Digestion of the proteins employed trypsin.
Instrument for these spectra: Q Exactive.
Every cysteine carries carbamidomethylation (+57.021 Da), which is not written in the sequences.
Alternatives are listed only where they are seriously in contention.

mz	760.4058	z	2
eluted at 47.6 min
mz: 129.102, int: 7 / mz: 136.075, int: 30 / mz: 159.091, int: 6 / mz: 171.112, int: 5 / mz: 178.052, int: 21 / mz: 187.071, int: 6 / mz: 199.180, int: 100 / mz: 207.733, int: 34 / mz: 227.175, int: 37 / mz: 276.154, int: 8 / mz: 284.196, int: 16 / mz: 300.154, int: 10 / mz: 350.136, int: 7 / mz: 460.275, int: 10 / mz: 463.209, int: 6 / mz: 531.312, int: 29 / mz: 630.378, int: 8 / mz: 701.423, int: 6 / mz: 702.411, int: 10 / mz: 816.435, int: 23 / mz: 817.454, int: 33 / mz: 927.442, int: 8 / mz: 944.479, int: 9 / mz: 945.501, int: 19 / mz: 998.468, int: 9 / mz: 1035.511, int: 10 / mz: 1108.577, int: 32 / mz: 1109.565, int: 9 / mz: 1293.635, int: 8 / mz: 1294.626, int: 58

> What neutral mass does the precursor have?
1518.797 Da, i.e. (m/z − 1.00728) × 2.

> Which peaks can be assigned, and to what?
276.154 y2 +EK; 460.275 y4 +AL; 531.312 y5 +A; 630.378 y6 +V; 701.423 y7 +A; 816.435 y8 +D; 1293.635 y12; 227.175 b2 +IL; 284.196 b3 +G; 129.102 y1-H2O; 199.180 a2; 171.112 LG internal; 187.071 GE internal; 300.154 LGE internal; 350.136 GEY internal; 136.075 Imm-Y

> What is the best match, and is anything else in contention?
ILGEYQDAVAALEK [very high, 99%]

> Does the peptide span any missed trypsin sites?
No site was missed.

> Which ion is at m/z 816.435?
m/z 816.435 is labelled y8, which refers to the last 8 residues (DAVAALEK), charge 1+.

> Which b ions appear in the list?
b2 and b3.